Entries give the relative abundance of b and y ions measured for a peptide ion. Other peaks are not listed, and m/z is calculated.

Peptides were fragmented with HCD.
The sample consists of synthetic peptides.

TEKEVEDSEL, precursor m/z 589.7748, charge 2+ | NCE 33
132.102 / 100 y1+
231.098 / 34 b2+
261.145 / 9 y2+
348.177 / 4 y3+
358.677 / 3 b6++
359.193 / 13 b3+
416.190 / 12 b7++
459.706 / 5 b8++
463.203 / 4 y4+
488.235 / 37 b4+
587.304 / 45 b5+
716.346 / 31 b6+
831.373 / 41 b7+
918.405 / 36 b8+
948.452 / 15 y8+
1047.448 / 25 b9+
1077.495 / 3 y9+

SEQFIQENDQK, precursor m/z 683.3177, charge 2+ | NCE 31
147.113 / 11 y1+
217.082 / 67 b2+
275.171 / 36 y2+
317.146 / 4 y5++
345.140 / 99 b3+
381.175 / 3 y6++
390.198 / 18 y3+
437.717 / 4 y7++
492.209 / 58 b4+
504.241 / 41 y4+
575.280 / 5 y9++
605.293 / 11 b5+
633.284 / 62 y5+
733.352 / 2 b6+
761.342 / 100 y6+
862.394 / 1 b7+
874.427 / 100 y7+
1021.495 / 91 y8+
1149.553 / 17 y9+

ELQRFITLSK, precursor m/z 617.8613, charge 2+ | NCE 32
147.113 / 49 y1+
234.145 / 100 y2+
243.134 / 5 b2+
347.229 / 23 y3+
444.751 / 10 b7++
448.277 / 28 y4+
496.798 / 4 y8++
501.293 / 3 b8++
527.294 / 9 b4+
553.340 / 13 y9++
561.361 / 4 y5+
674.362 / 15 b5+
708.429 / 6 y6+
787.446 / 39 b6+
864.530 / 5 y7+
888.494 / 60 b7+
992.589 / 10 y8+
1001.578 / 63 b8+
1088.610 / 39 b9+

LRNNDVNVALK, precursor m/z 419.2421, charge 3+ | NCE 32
147.113 / 29 y1+
249.643 / 3 b4++
260.197 / 20 y2+
270.192 / 4 b2+
307.156 / 33 b5++
331.234 / 26 y3+
384.235 / 8 b3+
430.302 / 16 y4+
498.278 / 23 b4+
544.345 / 53 y5+
555.307 / 2 b10++
613.305 / 100 b5+
643.414 / 7 y6+
712.374 / 7 b6+
826.417 / 8 b7+

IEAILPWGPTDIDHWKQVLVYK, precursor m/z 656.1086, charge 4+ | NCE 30
147.113 / 12 y1+
243.134 / 62 b2+
310.176 / 36 y2+
314.171 / 71 b3+
409.245 / 18 y3+
427.255 / 75 b4+
439.279 / 3 y7++
522.329 / 10 y4+
532.319 / 4 y8++
540.339 / 39 b5+
581.314 / 69 y14+++
600.321 / 20 y15+++
600.848 / 14 y9++
621.397 / 5 y5+
637.392 / 22 b6+
658.362 / 4 y10++
662.348 / 3 y16+++
694.698 / 72 y17+++
714.904 / 13 y11++
732.393 / 17 y18+++
772.417 / 21 y12++
822.941 / 30 y13++
836.781 / 4 y21+++
871.467 / 70 y14++
877.551 / 8 y7+
880.493 / 4 b8+
899.978 / 100 y15++
993.018 / 22 y16++
1041.544 / 34 y17++
1063.630 / 3 y8+
1098.086 / 2 y18++
1200.689 / 6 y9+
1315.716 / 3 y10+

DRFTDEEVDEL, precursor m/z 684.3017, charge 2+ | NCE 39
132.102 / 33 y1+
261.145 / 2 y2+
272.135 / 12 b2+
376.171 / 2 y3+
419.204 / 3 b3+
520.251 / 16 b4+
635.278 / 73 b5+
764.321 / 49 b6+
848.352 / 2 y7+
893.364 / 100 b7+
992.432 / 14 b8+
1107.459 / 48 b9+
1236.501 / 5 b10+

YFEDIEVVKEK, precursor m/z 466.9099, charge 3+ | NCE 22
147.113 / 2 y1+
252.163 / 1 y4++
276.155 / 2 y2+
301.697 / 4 y5++
311.139 / 18 b2+
366.219 / 2 y6++
404.250 / 4 y3+
422.761 / 8 y7++
440.182 / 2 b3+
480.274 / 13 y8++
503.319 / 9 y4+
544.795 / 100 y9++
555.209 / 4 b4+
562.287 / 1 b9++
602.387 / 8 y5+
618.330 / 63 y10++
626.808 / 1 b10++
668.293 / 2 b5+
731.430 / 5 y6+
797.335 / 2 b6+
844.514 / 2 y7+
896.404 / 1 b7+
959.541 / 2 y8+
995.472 / 1 b8+
1088.583 / 1 y9+